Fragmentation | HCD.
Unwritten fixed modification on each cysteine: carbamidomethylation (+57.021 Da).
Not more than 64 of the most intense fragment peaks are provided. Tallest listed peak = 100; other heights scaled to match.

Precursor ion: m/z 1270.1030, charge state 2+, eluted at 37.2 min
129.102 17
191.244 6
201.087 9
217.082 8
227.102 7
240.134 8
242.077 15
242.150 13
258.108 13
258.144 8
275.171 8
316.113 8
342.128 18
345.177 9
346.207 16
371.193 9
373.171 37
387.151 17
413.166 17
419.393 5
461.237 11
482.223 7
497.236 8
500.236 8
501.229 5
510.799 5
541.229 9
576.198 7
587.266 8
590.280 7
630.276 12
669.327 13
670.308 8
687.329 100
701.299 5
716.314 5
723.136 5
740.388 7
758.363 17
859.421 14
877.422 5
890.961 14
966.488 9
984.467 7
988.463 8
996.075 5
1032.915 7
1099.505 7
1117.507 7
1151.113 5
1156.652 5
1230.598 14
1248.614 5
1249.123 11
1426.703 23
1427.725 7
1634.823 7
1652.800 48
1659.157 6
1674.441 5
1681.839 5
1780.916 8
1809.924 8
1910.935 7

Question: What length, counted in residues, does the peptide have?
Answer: 22 amino acid residues.

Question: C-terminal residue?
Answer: K = lysine.

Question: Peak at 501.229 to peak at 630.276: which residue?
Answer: The distance between the peaks is 129.047, which fits the residue mass of glutamate (E), 129.043.

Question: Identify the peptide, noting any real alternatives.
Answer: {"[+43.0058]-SEIQEEKPEPVLEETAPEDAQK": 0.99}

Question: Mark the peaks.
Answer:
- y1-H2O, 129.102
- int PE, 227.102
- b2-H2O, 242.077
- int IQ, 242.150
- int QE, 258.108
- y2-NH3, 258.144
- y2, 275.171
- int EDA, 316.113
- int PED, 342.128
- a3, 345.177
- y3, 346.207
- int EIQ, 371.193
- b3, 373.171
- int QEE, 387.151
- int APED, 413.166
- y4, 461.237
- int EIQE, 500.236
- b4, 501.229
- int PEDAQ, 541.229
- y5, 590.280
- b5, 630.276
- y6-H2O, 669.327
- y6-NH3, 670.308
- y6, 687.329
- y7, 758.363
- y8, 859.421
- y16 2+, 890.961
- b8, 984.467
- y9, 988.463
- y10-H2O, 1099.505
- y10, 1117.507
- y11, 1230.598
- y13, 1426.703
- y15-H2O, 1634.823
- y15, 1652.800
- y16, 1780.916

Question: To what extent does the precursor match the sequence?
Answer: The theoretical value, m/z 1270.1059, yields a relative error of -2.3 ppm.

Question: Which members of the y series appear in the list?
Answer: y2, y3, y4, y5, y6, y7, y8, y9, y10, y11, y13, y15 and y16.

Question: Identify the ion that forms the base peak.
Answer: The m/z 687.329 peak is y6, meaning the last 6 residues (PEDAQK), charge 1+.

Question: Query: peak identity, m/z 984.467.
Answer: m/z 984.467 = b8; the first 8 residues (SEIQEEKP), charge 1+.